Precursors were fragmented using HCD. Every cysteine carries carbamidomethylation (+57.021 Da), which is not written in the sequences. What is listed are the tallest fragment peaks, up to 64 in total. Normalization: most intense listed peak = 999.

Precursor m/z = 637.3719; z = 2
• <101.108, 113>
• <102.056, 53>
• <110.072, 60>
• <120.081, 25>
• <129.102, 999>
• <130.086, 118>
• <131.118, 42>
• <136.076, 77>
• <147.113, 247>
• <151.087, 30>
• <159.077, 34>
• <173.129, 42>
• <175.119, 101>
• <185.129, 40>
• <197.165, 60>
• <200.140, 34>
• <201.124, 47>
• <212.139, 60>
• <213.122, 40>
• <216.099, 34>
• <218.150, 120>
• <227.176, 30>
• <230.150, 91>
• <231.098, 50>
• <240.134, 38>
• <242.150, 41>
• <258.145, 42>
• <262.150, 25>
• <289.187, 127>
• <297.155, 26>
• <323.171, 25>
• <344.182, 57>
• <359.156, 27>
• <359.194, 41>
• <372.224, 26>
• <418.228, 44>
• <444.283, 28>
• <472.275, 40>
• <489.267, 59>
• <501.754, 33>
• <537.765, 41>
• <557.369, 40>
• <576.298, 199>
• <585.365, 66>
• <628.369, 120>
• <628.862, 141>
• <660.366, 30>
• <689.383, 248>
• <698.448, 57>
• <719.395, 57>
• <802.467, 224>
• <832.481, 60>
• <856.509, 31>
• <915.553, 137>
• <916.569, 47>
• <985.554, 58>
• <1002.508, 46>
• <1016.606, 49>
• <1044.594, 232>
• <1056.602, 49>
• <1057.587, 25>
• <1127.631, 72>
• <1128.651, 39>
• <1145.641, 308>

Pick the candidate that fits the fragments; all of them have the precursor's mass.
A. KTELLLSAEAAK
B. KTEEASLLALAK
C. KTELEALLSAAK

A - KTELLLSAEAAK. Matched b and y ions by option: 20 for A, 9 for B and 13 for C.

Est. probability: 99%
Identified fragments: [(101.108, "a1"), (102.056, "immonium E"), (129.102, "y1-H2O"), (130.086, "y1-NH3"), (147.113, "y1"), (159.077, "int(SA)"), (200.140, "y2-H2O"), (201.124, "y2-NH3"), (212.139, "b2-H2O"), (213.122, "b2-NH3"), (218.150, "y2"), (227.176, "int(LL)"), (230.150, "b2"), (231.098, "int(TE)"), (289.187, "y3"), (344.182, "int(TEL)"), (359.156, "int(SAEA)"), (359.194, "b3"), (418.228, "y4"), (444.283, "a4"), (472.275, "b4"), (489.267, "y5"), (557.369, "a5"), (576.298, "y6"), (585.365, "b5"), (628.369, "precursor-H2O 2+"), (628.862, "precursor-NH3 2+"), (689.383, "y7"), (698.448, "b6"), (802.467, "y8"), (856.509, "b8"), (915.553, "y9"), (985.554, "b9"), (1044.594, "y10"), (1056.602, "b10"), (1127.631, "b11"), (1145.641, "y11")]